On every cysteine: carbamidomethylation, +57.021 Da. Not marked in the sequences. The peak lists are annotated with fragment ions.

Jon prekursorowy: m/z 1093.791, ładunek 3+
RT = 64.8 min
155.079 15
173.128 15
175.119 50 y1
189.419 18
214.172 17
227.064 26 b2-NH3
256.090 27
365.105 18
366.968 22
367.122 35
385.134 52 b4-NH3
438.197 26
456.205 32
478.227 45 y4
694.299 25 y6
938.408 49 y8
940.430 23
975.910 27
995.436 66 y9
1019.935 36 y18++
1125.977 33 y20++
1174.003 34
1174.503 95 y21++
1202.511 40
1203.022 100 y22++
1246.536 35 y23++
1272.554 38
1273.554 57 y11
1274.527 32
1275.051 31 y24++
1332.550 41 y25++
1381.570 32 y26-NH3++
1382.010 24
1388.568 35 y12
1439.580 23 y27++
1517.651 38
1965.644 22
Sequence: ENGTVDDGSGPPDSPTHVEDN[Deamidated]YGPFSETSDR (85%)
PTMs: deamidation on N21
Molecular formula: C135H195N37O59
Share of listed intensity explained: 62%
Backbone bonds with an ion: 15 of 30
Neutral mass: 3278.351 Da
Residues the ladder does not order: E1-T4, V5-D6, P12-D13, S14-E19, N21-Y22, P24-F25, S26-E27, T28-D30

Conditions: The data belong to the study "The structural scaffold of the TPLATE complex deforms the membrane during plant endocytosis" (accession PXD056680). Organism: Arabidopsis thaliana. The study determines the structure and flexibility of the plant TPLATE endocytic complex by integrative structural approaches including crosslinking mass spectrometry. Proteolysis: trypsin.